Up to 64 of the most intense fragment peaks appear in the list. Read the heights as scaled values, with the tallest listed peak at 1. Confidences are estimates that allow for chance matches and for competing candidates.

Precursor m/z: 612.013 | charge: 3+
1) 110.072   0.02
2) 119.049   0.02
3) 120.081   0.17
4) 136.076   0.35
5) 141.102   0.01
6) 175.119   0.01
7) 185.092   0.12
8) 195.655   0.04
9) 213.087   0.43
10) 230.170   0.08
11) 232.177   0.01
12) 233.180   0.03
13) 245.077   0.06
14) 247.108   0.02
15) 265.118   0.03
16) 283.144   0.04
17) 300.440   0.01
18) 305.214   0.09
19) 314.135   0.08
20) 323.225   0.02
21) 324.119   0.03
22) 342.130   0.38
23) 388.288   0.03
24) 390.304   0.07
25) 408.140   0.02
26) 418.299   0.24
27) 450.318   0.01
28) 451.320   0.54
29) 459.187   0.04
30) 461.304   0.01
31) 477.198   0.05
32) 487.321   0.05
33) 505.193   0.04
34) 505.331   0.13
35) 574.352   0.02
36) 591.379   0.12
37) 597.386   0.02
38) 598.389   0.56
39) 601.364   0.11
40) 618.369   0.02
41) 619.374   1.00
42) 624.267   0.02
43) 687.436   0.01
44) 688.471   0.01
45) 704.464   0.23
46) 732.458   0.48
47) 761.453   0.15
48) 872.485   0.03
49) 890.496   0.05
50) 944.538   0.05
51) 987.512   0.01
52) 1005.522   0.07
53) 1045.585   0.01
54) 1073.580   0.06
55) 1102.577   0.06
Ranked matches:
- [TMTpro]-ISNIPDEYFK[TMTpro], probability 99%
Modified residues: a TMTpro tag on the N-terminus and a TMTpro tag on K10
Elemental formula: C73[13C]14H134N14[15N]4O24
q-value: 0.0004
Source protein: Lumican (LUM, P51884)
Location: 217-226
Species: Homo sapiens
Neutral mass: 1833.017 Da
Stretches of unproven order: none
Ion assignments:
619.374 → b3+
598.389 → y2+
451.320 → y1+
732.458 → b4+
213.087 → PD internal
342.130 → PDE internal
136.076 → imm(Y)
418.299 → b1+
704.464 → a4+
120.081 → imm(F)
761.453 → y3+
505.331 → b2+
185.092 → PD-CO internal
591.379 → a3+
601.364 → b3-H2O+
305.214 → intact tag
1005.522 → y5+
390.304 → a1+
1073.580 → b7+
1102.577 → y6+
245.077 → DE internal
487.321 → b2-H2O+
890.496 → y4+
944.538 → b6+
505.193 → PDEY internal
872.485 → y4-H2O+
324.119 → PDE-H2O internal
408.140 → DEY internal
1045.585 → a7+
987.512 → y5-H2O+

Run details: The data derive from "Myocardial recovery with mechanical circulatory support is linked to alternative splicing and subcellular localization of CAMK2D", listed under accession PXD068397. Sample origin: Homo sapiens. Cleaved with trypsin. The instrument in this experiment was Q Exactive HF-X. Processing: isotope clusters collapsed and converted to charge 1; other peaks left as measured.